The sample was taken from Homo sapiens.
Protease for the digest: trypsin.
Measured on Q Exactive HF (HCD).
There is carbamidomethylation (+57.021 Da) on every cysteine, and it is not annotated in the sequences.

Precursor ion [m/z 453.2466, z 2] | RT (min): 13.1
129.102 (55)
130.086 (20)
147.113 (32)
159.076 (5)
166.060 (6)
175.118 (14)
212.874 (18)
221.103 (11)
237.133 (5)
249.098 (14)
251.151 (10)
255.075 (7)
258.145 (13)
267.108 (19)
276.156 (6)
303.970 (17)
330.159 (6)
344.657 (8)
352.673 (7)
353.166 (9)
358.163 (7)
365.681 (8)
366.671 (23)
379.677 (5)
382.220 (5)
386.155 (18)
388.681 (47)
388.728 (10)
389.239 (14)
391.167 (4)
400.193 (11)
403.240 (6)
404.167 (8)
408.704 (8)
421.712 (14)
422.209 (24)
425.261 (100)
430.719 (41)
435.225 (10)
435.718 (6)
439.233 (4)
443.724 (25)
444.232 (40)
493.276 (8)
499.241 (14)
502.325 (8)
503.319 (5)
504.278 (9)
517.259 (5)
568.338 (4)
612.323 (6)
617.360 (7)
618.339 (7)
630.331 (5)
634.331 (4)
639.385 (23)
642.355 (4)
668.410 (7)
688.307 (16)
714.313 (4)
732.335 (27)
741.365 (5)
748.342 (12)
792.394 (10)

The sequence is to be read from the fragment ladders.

Precursor m/z 453.2466, charge 2+, neutral mass 904.479 Da.

y series, read from the C-terminus, starting from water plus a proton (19.018):
y1 147.113: +128.095 = K
y2 276.156: +129.043 = E
y3 389.239: +113.083 = L/I
y4 502.325: +113.086 = L/I
y5 639.385: +137.060 = H
Intact peptide (MH+) less the final y ion: 266.10 = tentatively E + H, order unknown

b series read N-terminus first; origin at a proton (1.007):
b2 267.108: +266.101 = tentatively E + H, order unknown
b3 404.167: +137.059 = H
b4 517.259: +113.092 = L/I
b5 630.331: +113.072 = L/I
The whole peptide (MH+ - H2O) lies 257.14 above the last b ion, matching tentatively E + K, or R + T, order unknown

So far the sequence reads [gap 266.101]HLLEK, with masses in place of the unread parts. L stands for leucine or isoleucine, which have the same mass.

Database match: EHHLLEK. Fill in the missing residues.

- EH: calculated 266.102, observed 266.101
Total: 904.477 Da calculated, 904.479 Da from the precursor.

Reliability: almost certain
Assigned peaks:
129.102 y1-H2O
444.232 precursor-H2O++
147.113 y1
639.385 y5
130.086 y1-NH3
267.108 b2
386.155 b3-H2O
249.098 b2-H2O
389.239 y3
499.241 b4-H2O
258.145 y2-H2O
388.728 y6++
493.276 int HLLE
404.167 b3
502.325 y4
612.323 b5-H2O
276.156 y2
517.259 b4
741.365 b6-H2O
630.331 b5